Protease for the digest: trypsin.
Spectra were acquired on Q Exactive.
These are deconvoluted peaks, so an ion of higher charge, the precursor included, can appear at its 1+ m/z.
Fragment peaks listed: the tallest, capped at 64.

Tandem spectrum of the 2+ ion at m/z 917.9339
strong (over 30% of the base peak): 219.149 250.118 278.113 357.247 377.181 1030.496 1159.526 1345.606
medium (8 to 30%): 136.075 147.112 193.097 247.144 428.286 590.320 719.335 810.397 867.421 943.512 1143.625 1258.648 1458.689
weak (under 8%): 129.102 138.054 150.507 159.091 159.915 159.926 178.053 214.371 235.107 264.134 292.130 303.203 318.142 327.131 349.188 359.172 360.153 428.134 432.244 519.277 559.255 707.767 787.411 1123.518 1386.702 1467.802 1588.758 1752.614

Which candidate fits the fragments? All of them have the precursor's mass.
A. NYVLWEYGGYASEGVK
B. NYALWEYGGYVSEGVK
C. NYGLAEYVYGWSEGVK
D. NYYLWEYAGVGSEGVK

A - NYVLWEYGGYASEGVK.

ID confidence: 99%
Annotated peaks:
129.102,y1-H2O
136.075,immonium Y
147.112,y1
159.091,immonium W
235.107,internal YA
250.118,a2
278.113,b2
292.130,internal GYA
303.203,y3
349.188,a3
359.172,b3-H2O
360.153,b3-NH3
377.181,b3
432.244,y4
519.277,y5
590.320,y6
810.397,y8
867.421,y9
1159.526,y11
1345.606,y12
1458.689,y13